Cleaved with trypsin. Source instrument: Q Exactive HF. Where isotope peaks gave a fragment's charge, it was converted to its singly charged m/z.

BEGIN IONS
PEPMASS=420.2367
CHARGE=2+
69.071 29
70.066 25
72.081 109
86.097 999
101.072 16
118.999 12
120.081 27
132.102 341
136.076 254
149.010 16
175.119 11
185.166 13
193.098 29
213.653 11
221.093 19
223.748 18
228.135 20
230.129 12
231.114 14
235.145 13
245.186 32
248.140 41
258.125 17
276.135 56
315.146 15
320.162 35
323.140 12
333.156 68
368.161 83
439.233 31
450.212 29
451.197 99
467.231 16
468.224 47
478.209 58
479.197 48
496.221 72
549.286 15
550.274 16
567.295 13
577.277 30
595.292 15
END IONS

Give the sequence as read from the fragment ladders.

Precursor m/z 420.2367, charge 2+, neutral mass 838.459 Da.

b series, read from the N-terminus, starting from a proton (1.007):
b2 276.135: +275.128 = tentatively F + Q, or K + M(+15.99), order unknown
b3 333.156: +57.021 = G
b4 496.221: +163.065 = Y
b5 595.292: +99.071 = V
The last b ion falls 226.16 short of MH+ minus water, which corresponds to tentatively L/I + L/I

Combined: [gap 275.128]GYV[gap 226.16]. These steps give only the mass of each gap.

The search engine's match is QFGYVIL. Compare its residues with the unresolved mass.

Gap 275.128 -> QF (275.127)
Gap 226.16 -> IL (226.168)
Its calculated mass is 838.459 Da, and the precursor gives 838.459.

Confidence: good
Ions assigned: {"72.08": "immonium V", "86.10": "immonium L/I", "101.07": "a1", "120.08": "immonium F", "132.10": "y1", "136.08": "immonium Y", "193.10": "GY-28 internal", "221.09": "GY internal", "245.19": "y2", "248.14": "a2", "258.13": "b2-18", "276.14": "b2", "315.15": "b3-18", "320.16": "GYV internal", "333.16": "b3", "368.16": "FGY internal", "467.23": "FGYV internal", "468.22": "a4", "478.21": "b4-18", "479.20": "b4-17", "496.22": "b4", "567.30": "a5", "577.28": "b5-18", "595.29": "b5"}